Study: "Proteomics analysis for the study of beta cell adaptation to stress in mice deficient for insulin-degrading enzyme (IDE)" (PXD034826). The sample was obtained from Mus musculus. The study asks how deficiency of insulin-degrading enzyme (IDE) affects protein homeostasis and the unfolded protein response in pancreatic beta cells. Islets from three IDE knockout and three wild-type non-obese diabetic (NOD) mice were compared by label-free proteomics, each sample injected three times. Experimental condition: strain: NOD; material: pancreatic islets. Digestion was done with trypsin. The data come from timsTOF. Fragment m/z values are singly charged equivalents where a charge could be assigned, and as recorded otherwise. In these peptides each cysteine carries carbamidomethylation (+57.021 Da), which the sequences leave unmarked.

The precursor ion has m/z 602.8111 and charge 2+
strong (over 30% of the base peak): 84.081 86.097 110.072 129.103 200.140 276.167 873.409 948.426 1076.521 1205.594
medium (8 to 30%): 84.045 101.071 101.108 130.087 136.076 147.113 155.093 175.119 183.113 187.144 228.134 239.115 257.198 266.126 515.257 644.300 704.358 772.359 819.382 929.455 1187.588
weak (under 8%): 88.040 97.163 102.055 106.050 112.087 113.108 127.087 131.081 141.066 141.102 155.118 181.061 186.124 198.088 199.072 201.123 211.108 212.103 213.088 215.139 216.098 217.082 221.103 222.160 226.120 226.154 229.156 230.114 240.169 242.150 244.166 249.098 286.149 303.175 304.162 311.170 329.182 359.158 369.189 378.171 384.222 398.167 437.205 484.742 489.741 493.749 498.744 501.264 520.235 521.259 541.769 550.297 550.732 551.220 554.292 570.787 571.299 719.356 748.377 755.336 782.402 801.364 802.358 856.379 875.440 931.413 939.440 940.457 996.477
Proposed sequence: KKEDALEDTR [0.99]
PTMs: none
Chemical formula: C49H85N15O20
Mass error: -1.6 ppm
Matched intensity: 39%
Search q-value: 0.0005
Organism: Mus musculus
Measured neutral mass: 1203.608 Da
Annotated peaks: 276.17 y_2, 84.08 immonium K-NH3, 948.43 y_8, 1076.52 y_9, 86.10 immonium L/I, 929.46 b_8, 175.12 y_1, 819.38 y_7, 704.36 y_6, 101.11 a_1, 84.05 immonium E-H2O, 257.20 b_2, 501.26 b_4, 102.06 immonium E, 88.04 immonium D, 240.17 b_2-NH3, 520.24 y_4, 802.36 y_7-NH3, 801.36 y_7-H2O, 112.09 immonium R-NH3, 554.29 b_5-H2O